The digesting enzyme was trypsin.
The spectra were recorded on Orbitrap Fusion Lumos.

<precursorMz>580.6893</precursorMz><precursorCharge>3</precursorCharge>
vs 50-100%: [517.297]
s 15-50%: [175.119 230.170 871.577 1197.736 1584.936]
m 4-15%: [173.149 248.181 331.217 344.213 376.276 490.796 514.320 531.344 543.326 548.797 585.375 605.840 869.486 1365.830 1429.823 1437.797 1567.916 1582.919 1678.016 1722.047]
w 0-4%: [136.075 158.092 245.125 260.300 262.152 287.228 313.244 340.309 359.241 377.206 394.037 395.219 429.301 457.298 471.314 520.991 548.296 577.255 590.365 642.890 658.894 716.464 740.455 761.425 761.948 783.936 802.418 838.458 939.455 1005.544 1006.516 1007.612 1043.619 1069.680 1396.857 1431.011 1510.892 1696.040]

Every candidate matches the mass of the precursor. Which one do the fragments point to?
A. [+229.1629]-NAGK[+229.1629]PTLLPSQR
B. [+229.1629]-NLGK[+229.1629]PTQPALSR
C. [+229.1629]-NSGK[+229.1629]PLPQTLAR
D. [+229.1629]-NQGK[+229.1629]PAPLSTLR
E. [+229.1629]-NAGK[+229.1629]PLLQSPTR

B, which is [+229.1629]-NLGK[+229.1629]PTQPALSR. Matches (b and y ions) = 4 for A, 12 for B, 4 for C, 3 for D and 3 for E.

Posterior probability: 99%
Interpreted peaks: 230.170 is whole tag, 1197.736 is b7, 175.119 is y1, 871.577 is b4, 869.486 is y8, 543.326 is y5, 344.213 is b1, 1365.830 is b9, 514.320 is b3, 158.092 is y1-NH3, 590.365 is b7-H2O(2+), 457.298 is b2, 1069.680 is b6, 262.152 is y2, 429.301 is a2, 245.125 is y2-NH3, 1396.857 is y11